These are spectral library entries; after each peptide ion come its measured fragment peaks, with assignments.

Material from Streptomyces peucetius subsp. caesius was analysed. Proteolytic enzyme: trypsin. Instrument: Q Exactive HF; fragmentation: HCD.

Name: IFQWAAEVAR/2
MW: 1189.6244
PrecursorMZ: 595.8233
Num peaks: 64
84.045 18 immonium E-H2O
84.081 8
86.097 100 immonium L/I
101.071 24 immonium Q
102.055 7 immonium E
110.072 11
115.087 6
120.081 56 immonium F
127.087 5
129.102 12
130.065 7
130.087 4
136.076 15
141.103 9
143.118 8 VA-CO internal
147.113 6
155.082 4
158.092 5 y1-NH3
159.078 4
159.092 11 immonium W
165.102 5
167.093 4
169.097 6
171.113 5 VA internal
175.119 29 y1
185.165 5
197.129 7
199.180 19
215.139 19
224.735 8
227.176 9
233.165 30 a2
243.133 11
246.156 5 y2
261.160 12 b2
270.123 4
276.134 10 FQ internal
276.167 40
283.144 5
301.494 4
345.226 5 y3
369.155 4
389.220 9 b3
397.209 6
415.711 4
418.243 5
434.216 7
456.737 15 y8-H2O^2+
474.271 9 y4
538.260 4
545.306 20 y5
547.285 6
616.340 35 y6
654.341 5
708.369 6
733.365 17
802.420 50 y7
817.411 6
887.437 5
912.466 4 y8-H2O
913.451 9 y8-NH3
930.478 20 y8
964.477 9
1077.547 4 y9
Est. probability: 99%

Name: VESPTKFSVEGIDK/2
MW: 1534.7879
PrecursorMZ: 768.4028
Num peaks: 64
129.102 14 y1-H2O
130.086 5 y1-NH3
136.076 3
147.113 10 y1
175.120 3
183.149 3
189.087 4
199.109 3
201.124 15 a2
211.145 5
224.964 3
226.120 3
229.118 16 b2
244.130 3 y2-H2O
244.166 3
255.109 7
262.140 17 y2
272.136 8
284.162 4
286.140 3 SPT internal
316.153 4 b3
324.231 3
327.203 6 PTK internal
345.189 3
356.159 4
373.184 10
414.235 3 y4-H2O
432.245 8 y4
555.329 4
561.299 5
566.301 4
581.387 3
583.323 6
591.239 3
610.830 9 y11^2+
624.423 7
652.410 9
654.345 20 y12^2+
660.368 3 PTKFSV internal
668.410 18
679.372 7
680.400 8
681.416 6
695.421 17
696.410 42
721.440 3
722.429 5
739.447 97
740.449 100
747.393 9 y7
750.431 3
759.386 4
789.413 3 b7
875.484 3
876.463 5
894.458 15 y8
944.491 7
945.511 4
1022.551 5 y9
1023.576 3
1123.602 3 y10
1220.646 7 y11
1221.665 4
1307.689 6 y12
Est. probability: 99%

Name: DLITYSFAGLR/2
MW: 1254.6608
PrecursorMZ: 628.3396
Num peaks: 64
87.100 3
101.605 5
101.611 2
110.072 3
115.088 2
116.679 2
120.081 10 immonium F
129.103 3
136.076 16 immonium Y
141.066 3
141.102 4
142.123 3
143.117 2 GL-CO internal
155.082 3
158.094 4 y1-NH3
159.077 9
171.113 3 GL internal
175.119 18 y1
183.113 4
183.150 8
185.164 2
187.071 3
187.144 9 IT-CO internal
197.130 6 IT-H2O internal
199.180 2
200.139 3
201.102 5
201.124 100 a2
211.144 4
213.161 3
215.139 11 IT internal
229.118 68 b2
233.961 3
237.124 7
296.196 3
301.498 8
302.149 3
334.139 3
339.202 3
342.203 9 b3
345.225 8 y3
356.220 3
399.238 3 y4-NH3
416.262 8 y4
425.241 8 b4-H2O
443.248 7 b4
456.283 2
563.329 12 y5
568.358 11
650.362 39 y6
760.363 2
795.404 2
796.468 3
813.425 49 y7
870.451 5
896.471 5 y8-H2O
897.458 2
914.473 97 y8
914.684 3
941.554 3
950.560 3
1006.605 3
1009.541 3 y9-H2O
1027.559 15 y9
Est. probability: 99%

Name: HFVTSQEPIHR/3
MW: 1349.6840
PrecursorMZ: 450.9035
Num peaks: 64
101.071 19 immonium Q
102.055 23 immonium E
110.072 65 immonium H
112.087 7 immonium R-NH3
115.087 8
116.071 6
120.081 11 immonium F
127.087 8
129.066 7
129.103 61
130.087 13
136.076 9
143.082 6
143.118 12
147.113 16
157.134 8
158.093 12 y1-NH3
159.113 8
173.129 12 VT-CO internal
175.119 100 y1
178.608 6
183.150 11
186.124 11
199.108 14 EP-CO internal
199.180 14
200.104 6
201.124 8 VT internal
213.087 6
219.149 6
227.102 7 EP internal
232.141 7
241.081 8
257.139 16 a2
261.661 17 y4^2+
272.171 7
274.103 8
274.188 7
285.134 32 b2
289.162 11
295.151 7 y2-NH3
312.179 22 y2
358.190 8
366.192 16 b3-H2O
384.204 17 b3
425.262 14 y3
467.242 14 b4-H2O
485.252 10 b4
505.284 9 y4-NH3
514.301 10
522.315 88 y4
537.292 8
554.269 13 b5-H2O
572.289 7 b5
588.312 11
618.319 6
633.343 6 y5-H2O
651.357 9 y5
659.376 7
675.345 19
682.327 7 b6-H2O
700.344 7 b6
715.368 8
758.409 7
804.381 14
Est. probability: 99%

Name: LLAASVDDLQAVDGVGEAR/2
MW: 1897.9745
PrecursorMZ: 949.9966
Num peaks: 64
136.076 11
158.092 6 y1-NH3
159.076 7 AS internal
175.119 33 y1
180.102 11
185.128 8 LA internal
199.181 53 a2
201.124 7
212.103 10 AAS-H2O internal
224.966 13
227.176 69 b2
230.114 12 AAS internal
246.156 36 y2
254.150 6
256.166 8 LAA internal
282.181 9
283.178 6
298.212 52 b3
301.515 8
311.171 10
325.187 10
341.256 7 a4
343.198 7 LAAS internal
353.218 8
355.197 9
367.231 9
369.250 10 b4
373.167 7
395.265 15
399.151 6
400.219 6
405.173 6
424.257 6
432.221 25 y4
438.272 6 b5-H2O
456.279 6 b5
466.301 14
493.228 6
512.235 7
518.260 9
546.794 8
588.310 100 y6
703.336 40 y7
785.398 6 b8
802.406 36 y8
804.921 8
873.445 50 y9
983.485 6 y10-H2O
984.478 20 y10-NH3
1001.504 37 y10
1008.545 9 b10-H2O
1012.542 16
1114.581 35 y11
1149.608 10
1212.571 6 y12-NH3
1229.622 23 y12
1230.594 13
1327.625 6 y13-NH3
1344.638 79 y13
1443.702 28 y14
1530.755 27 y15
1531.717 20
1601.774 13 y16
1672.804 15 y17
Est. probability: 99%

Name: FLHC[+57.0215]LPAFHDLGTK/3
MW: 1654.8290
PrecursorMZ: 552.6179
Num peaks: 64
120.081 100 immonium F
129.102 52 y1-H2O
130.086 26 y1-NH3
131.082 9
136.076 14
141.103 8
143.118 33
147.113 22 y1
155.094 12
157.134 8
158.092 15
159.077 8
169.098 8
175.119 22
199.181 48
201.124 13 y4-NH3^2+
202.083 10
204.135 8
224.649 10
226.119 8
227.176 27
230.077 42
233.165 27 a2
246.127 33
251.151 10
253.095 16
298.097 26
302.161 10
305.185 13 y3
315.167 11
322.173 8
335.679 12 y6^2+
343.163 11
347.204 8
380.209 10 b3-H2O
393.167 11
398.219 18 b3
411.181 19 LHC[+57.0215] internal
418.266 21 y4
429.246 31
465.899 16 y12^3+
489.716 13
493.263 11 y9^2+
523.784 12
533.298 35 y5
558.250 9 b4
568.247 11
579.271 9
584.375 8
670.351 22 y6
671.337 16 b5
674.379 9
680.373 27
681.351 10
693.405 21
704.408 14
726.336 11
809.414 19
817.419 13 y7
839.419 8 b7
880.452 64
888.458 11 y8
985.509 34 y9
993.531 8
Est. probability: 99%